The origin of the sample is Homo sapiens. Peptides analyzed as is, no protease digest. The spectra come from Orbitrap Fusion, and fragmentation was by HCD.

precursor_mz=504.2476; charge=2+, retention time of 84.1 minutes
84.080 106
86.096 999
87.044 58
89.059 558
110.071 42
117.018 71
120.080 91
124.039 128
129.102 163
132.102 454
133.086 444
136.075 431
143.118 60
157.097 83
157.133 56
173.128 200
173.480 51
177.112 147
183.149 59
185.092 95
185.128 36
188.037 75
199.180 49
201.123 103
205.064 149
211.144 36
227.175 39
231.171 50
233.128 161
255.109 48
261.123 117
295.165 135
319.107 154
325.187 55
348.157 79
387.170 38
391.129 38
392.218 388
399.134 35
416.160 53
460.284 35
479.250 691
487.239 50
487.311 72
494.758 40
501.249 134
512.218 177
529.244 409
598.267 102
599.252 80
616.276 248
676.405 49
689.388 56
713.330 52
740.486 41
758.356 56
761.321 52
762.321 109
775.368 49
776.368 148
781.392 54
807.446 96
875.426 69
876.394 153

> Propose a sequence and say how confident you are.
- GM(ox)NPLSPYL, probability 0.99

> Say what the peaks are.
132.10 -> y_1, 295.17 -> y_2, 392.22 -> y_3, 479.25 -> y_4, 689.39 -> y_6, 205.06 -> b_2, 319.11 -> b_3, 416.16 -> b_4, 529.24 -> b_5, 616.28 -> b_6, 713.33 -> b_7, 876.39 -> b_8, 255.11 -> b_3-CH4SO, 399.13 -> b_4-NH3, 512.22 -> b_5-NH3, 598.27 -> b_6-H2O, 599.25 -> b_6-NH3, 501.25 -> a_5, 157.10 -> internal SP-CO, 173.13 -> internal LS-CO, 183.15 -> internal PL-CO, 185.09 -> internal SP, 201.12 -> internal LS, 211.14 -> internal PL, 233.13 -> internal PY-CO, 261.12 -> internal PY, 325.19 -> internal NPL, 348.16 -> internal SPY, 86.10 -> imm. L/I, 136.08 -> imm. Y

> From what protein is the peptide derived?
Mitochondrial import inner membrane translocase subunit Tim23 (TIMM23, O14925), residues 38 to 46.

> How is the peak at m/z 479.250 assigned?
m/z 479.250 corresponds to y_4, i.e. the last 4 residues (SPYL), charge 1+.